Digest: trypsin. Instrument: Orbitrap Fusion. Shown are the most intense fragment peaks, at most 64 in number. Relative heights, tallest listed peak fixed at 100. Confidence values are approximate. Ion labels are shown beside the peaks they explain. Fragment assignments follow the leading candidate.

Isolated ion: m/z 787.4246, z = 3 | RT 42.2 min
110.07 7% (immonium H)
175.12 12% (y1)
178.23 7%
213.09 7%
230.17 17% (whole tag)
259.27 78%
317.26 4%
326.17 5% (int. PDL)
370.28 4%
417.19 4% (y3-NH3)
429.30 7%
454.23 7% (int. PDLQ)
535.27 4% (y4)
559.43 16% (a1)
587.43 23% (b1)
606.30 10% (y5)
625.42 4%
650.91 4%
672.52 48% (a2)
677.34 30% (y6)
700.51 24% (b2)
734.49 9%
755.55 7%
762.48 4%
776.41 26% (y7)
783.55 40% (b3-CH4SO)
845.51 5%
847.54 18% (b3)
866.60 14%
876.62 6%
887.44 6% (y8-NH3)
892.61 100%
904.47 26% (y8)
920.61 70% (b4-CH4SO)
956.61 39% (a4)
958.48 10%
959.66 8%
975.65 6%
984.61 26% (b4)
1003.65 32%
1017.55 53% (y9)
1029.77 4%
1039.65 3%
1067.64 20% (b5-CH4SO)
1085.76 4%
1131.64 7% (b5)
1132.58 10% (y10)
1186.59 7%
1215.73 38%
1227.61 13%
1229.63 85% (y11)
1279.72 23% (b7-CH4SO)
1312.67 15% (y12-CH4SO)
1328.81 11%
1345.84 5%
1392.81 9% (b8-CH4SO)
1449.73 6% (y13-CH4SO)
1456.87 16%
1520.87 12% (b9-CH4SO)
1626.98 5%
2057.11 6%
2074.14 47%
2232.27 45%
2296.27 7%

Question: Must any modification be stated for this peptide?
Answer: Yes: a TMT 6/10/11-plex tag on the N-terminus, a TMT 6/10/11-plex tag on K1, oxidation on M3, oxidation on M5 and carbamidomethylation on C14.

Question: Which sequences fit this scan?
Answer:
1. [TMT6plex]-K[TMT6plex]IM[Oxidation]HM[Oxidation]PDLQVAATC[Carbamidomethyl]VR, near certain